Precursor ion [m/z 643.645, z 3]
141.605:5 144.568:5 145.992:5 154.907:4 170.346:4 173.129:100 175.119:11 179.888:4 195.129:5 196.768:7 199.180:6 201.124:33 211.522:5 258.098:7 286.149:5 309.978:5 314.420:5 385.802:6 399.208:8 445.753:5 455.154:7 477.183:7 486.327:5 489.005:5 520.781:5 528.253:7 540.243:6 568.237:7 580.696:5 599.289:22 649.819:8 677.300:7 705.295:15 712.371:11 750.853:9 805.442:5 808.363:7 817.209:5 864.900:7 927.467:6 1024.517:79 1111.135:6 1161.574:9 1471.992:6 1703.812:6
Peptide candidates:
#1 SLLDSDHHPSQIAESHR (secure)
Modifications: none | Formula: C80H125N27O29 | Explained intensity: 67% | Bond coverage: 12 of 16 | Protein: Histidine ammonia-lyase (hal, A0A8C4IDN4) | Residues: 362-378 | Organism: Dicentrarchus labrax | Residues whose order the peaks leave open: S1-L2, S5-D6, S10-Q11, S15-H16
Peak labels:
y1	175.12
y3	399.21
y4	528.25
y5	599.29
y6	712.37
y8	927.47
y9	1024.52
y10	1161.57
y11++	649.82
y13++	750.85
y14++	808.36
y15++	864.90
b2	201.12
a2	173.13
int. DSDH	455.15
int. SDHH	477.18

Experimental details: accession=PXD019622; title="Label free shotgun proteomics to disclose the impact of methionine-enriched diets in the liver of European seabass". Species of origin: Dicentrarchus labrax. Conditions of this sample: material: liver; time: 85 days of feeding. Proteolysis was carried out with trypsin. MS/MS acquired on Q Exactive.